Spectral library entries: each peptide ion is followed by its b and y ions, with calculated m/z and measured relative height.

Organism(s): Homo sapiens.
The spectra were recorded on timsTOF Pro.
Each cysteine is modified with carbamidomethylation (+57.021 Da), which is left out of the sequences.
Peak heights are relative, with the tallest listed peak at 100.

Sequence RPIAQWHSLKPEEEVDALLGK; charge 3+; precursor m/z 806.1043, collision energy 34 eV
<pre>
317.218: 39 (y3)
430.302: 60 (y4)
445.243: 96 (b7++)
488.759: 39 (b8++)
501.340: 78 (y5)
609.349: 100 (b10++)
657.875: 86 (b11++)
664.359: 81 (y12++)
715.435: 29 (y7)
752.420: 36 (b6)
786.918: 67 (b13++)
851.439: 52 (b14++)
889.479: 73 (b7)
958.487: 73 (b16++)
976.511: 12 (b8)
1050.547: 80 (b18++)
1089.595: 52 (b9)
1107.089: 28 (b19++)
1199.615: 65 (y11)
</pre>

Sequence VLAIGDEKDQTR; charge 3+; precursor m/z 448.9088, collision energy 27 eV
<pre>
276.167: 10 (y2)
324.177: 32 (y5++)
388.698: 20 (y6++)
404.225: 46 (y3)
446.212: 35 (y7++)
474.723: 100 (y8++)
519.252: 42 (y4)
531.265: 31 (y9++)
566.783: 31 (y10++)
623.325: 18 (y11++)
647.347: 28 (y5)
776.390: 31 (y6)
891.417: 26 (y7)
948.438: 60 (y8)
1061.522: 9 (y9)
1132.559: 9 (y10)
</pre>

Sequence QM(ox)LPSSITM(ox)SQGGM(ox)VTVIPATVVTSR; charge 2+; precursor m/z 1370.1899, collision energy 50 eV
<pre>
262.151: 92 (y2)
363.199: 87 (y3)
561.336: 64 (y5)
662.383: 100 (y6)
773.386: 67 (b7)
830.473: 88 (y8)
943.557: 84 (y9)
1042.625: 97 (y10)
1143.673: 47 (y11)
</pre>

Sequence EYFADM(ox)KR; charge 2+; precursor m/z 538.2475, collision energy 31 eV
<pre>
293.113: 20 (b2)
303.214: 26 (y2)
450.249: 60 (y3)
565.276: 50 (y4)
626.246: 18 (b5)
636.313: 100 (y5)
783.382: 57 (y6)
946.445: 23 (y7)
</pre>

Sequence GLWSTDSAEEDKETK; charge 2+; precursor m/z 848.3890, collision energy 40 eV
<pre>
248.160: 66 (y2)
357.192: 100 (b3)
377.203: 32 (y3)
444.224: 47 (b4)
505.298: 34 (y4)
545.272: 37 (b5)
620.325: 69 (y5)
660.299: 29 (b6)
747.331: 24 (b7)
749.368: 22 (y6)
818.368: 23 (b8)
878.410: 52 (y7)
949.447: 42 (y8)
1036.479: 59 (y9)
1076.453: 7 (b10)
1151.506: 32 (y10)
1252.554: 78 (y11)
1339.586: 21 (y12)
1448.618: 6 (b13)
1525.665: 17 (y13)
</pre>

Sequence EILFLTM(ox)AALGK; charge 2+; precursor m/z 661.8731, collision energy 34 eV
<pre>
204.134: 9 (y2)
243.134: 100 (b2)
317.218: 49 (y3)
356.218: 60 (b3)
388.255: 36 (y4)
459.293: 39 (y5)
503.286: 10 (b4)
606.328: 38 (y6)
616.370: 58 (b5)
707.376: 47 (y7)
820.460: 24 (y8)
967.528: 50 (y9)
1080.612: 46 (y10)
</pre>